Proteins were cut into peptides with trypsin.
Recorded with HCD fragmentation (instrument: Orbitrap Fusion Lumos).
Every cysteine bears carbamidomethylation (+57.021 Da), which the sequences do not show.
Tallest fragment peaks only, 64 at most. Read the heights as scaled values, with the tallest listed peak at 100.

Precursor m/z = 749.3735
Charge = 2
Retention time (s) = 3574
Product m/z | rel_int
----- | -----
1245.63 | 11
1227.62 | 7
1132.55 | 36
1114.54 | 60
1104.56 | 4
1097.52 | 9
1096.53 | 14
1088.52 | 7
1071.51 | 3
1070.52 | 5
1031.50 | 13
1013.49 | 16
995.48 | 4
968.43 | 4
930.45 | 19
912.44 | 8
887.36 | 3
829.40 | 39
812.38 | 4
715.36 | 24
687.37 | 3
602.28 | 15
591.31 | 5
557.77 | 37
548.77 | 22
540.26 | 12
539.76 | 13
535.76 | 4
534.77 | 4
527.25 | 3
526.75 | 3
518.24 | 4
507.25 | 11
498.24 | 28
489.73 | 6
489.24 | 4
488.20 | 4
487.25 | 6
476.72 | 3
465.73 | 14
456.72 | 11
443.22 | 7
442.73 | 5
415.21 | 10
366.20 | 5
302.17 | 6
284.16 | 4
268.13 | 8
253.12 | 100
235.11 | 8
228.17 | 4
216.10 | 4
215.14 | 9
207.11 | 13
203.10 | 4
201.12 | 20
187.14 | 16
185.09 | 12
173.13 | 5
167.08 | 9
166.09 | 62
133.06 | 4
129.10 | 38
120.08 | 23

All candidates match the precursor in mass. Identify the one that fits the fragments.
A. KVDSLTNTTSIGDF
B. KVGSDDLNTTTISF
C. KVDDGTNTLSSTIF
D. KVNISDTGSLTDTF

B; KVGSDDLNTTTISF. Matched ions (b and y): 2 for A, 14 for B, 3 for C and 2 for D.

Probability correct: 99%
Fragment ions:
166.09  y1
253.12  y2
366.20  y3
228.17  b2
487.25  b5
602.28  b6
715.36  b7
829.40  b8
415.21  b8^2+
930.45  b9
465.73  b9^2+
1031.50  b10
1132.55  b11
1245.63  b12
235.11  y2-H2O
812.38  b8-NH3
912.44  b9-H2O
456.72  b9-H2O^2+
1013.49  b10-H2O
507.25  b10-H2O^2+
1114.54  b11-H2O
557.77  b11-H2O^2+
1227.62  b12-H2O
687.37  a7
1104.56  a11
173.13  int IS-CO
185.09  int TT-H2O
187.14  int TI-CO
201.12  int IS
203.10  int TT
215.14  int TI
216.10  int NT
284.16  int TIS-H2O
302.17  int TIS
120.08  immonium F